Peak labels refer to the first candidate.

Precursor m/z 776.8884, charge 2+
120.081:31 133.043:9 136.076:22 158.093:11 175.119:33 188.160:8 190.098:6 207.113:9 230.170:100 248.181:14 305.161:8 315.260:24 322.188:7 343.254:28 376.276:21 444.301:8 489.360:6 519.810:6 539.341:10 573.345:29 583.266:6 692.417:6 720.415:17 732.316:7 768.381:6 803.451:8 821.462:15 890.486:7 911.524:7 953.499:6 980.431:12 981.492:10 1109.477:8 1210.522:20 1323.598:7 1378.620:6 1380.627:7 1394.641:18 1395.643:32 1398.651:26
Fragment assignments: {"230.17": "whole tag", "175.12": "y1", "120.08": "imm. F", "573.35": "b3", "343.25": "b1", "315.26": "a1", "136.08": "imm. Y", "1210.52": "y9", "720.42": "b4", "821.46": "b5", "980.43": "y7", "158.09": "y1-NH3", "981.49": "b6", "133.04": "imm. C(cam)", "803.45": "b5-H2O", "305.16": "y2-NH3", "444.30": "b2", "1109.48": "y8", "322.19": "y2", "732.32": "y5", "768.38": "prec-NH3^2", "953.50": "a6", "692.42": "a4"}
ID: (+229.16)-LTEFTC(+57.02)YSFR
Confidence in the match: high, 99%
Modifications: a TMT 6/10/11-plex tag on the N-terminus and carbamidomethylation on C6; Calculated mass: 1551.7595 Da; Backbone bonds with an ion: 8 of 9; Source protein: Fibronectin type III domain-containing protein 3B (FNDC3B, Q53EP0); Protein positions: 1020-1029

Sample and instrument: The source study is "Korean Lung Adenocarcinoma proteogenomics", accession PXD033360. This sample is of Homo sapiens origin. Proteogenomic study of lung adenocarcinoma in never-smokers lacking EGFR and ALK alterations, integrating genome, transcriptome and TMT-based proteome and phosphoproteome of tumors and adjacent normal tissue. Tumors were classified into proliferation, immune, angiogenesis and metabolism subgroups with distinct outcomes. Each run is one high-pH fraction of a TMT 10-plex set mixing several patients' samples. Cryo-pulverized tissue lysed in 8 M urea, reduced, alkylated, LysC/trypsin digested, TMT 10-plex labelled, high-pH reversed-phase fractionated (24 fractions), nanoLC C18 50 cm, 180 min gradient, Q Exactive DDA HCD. Sample details: material: lung tissue; clinical group: never-smoker lung adenocarcinoma without EGFR or ALK alteration; extract: tryptic peptides, high-pH reversed-phase fraction, global proteome; fraction: 10. Protease: trypsin. The measurements used Q Exactive as the mass spectrometer and HCD for fragmentation.